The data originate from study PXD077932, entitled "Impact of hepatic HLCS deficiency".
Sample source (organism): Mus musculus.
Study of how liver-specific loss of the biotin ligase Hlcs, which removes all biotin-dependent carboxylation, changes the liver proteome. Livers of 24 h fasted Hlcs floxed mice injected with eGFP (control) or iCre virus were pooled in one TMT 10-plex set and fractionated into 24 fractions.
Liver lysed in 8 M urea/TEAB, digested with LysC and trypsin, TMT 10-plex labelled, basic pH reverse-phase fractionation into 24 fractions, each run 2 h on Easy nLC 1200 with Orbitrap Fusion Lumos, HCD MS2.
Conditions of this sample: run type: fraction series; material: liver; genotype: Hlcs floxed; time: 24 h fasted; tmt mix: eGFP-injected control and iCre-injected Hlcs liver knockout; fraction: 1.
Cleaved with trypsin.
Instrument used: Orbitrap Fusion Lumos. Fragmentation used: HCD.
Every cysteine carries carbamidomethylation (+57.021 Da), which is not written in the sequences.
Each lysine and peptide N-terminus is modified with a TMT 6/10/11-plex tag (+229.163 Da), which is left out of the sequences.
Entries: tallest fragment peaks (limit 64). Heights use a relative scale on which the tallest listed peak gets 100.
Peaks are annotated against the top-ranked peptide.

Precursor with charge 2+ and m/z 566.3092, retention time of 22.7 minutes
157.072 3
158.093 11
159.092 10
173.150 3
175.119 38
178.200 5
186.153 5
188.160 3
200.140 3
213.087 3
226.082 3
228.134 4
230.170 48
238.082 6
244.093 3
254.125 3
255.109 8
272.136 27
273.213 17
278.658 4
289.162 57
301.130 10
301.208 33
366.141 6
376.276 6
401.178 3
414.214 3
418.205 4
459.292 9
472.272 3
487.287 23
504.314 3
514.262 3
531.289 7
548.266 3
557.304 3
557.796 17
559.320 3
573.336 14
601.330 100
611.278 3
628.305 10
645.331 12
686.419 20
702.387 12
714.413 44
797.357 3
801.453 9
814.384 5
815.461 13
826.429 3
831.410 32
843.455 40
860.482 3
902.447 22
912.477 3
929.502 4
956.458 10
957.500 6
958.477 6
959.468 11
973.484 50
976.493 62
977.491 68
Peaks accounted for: 175.119 is y1; 289.162 is y2; 418.205 is y3; 531.289 is y4; 645.331 is y5; 831.410 is y6; 301.208 is b1; 487.287 is b2; 601.330 is b3; 714.413 is b4; 843.455 is b5; 957.500 is b6; 158.093 is y1-NH3; 272.136 is y2-NH3; 401.178 is y3-NH3; 514.262 is y4-NH3; 628.305 is y5-NH3; 814.384 is y6-NH3; 826.429 is b5-NH3; 273.213 is a1; 459.292 is a2; 573.336 is a3; 686.419 is a4; 815.461 is a5; 929.502 is a6; 557.304 is parent-H2O++; 557.796 is parent-NH3++; 200.140 is internal NL-CO; 226.082 is internal EN-H2O; 228.134 is internal NL; 244.093 is internal EN; 301.130 is internal WN; 414.214 is internal WNL; 159.092 is W immonium; 230.170 is intact tag
Proposed peptide: AWNLENR - 0.99
Mass error: +0.3 ppm
Intensity explained: 66%
Backbone bonds with an ion: 6 of 6
From protein: Phosphoglycerate mutase 1 (Pgam1, Q9DBJ1)
Location: 15-21
Precursor neutral mass: 1130.604 Da
Cleavage: one end was not made by the enzyme
Residues the ladder does not order: none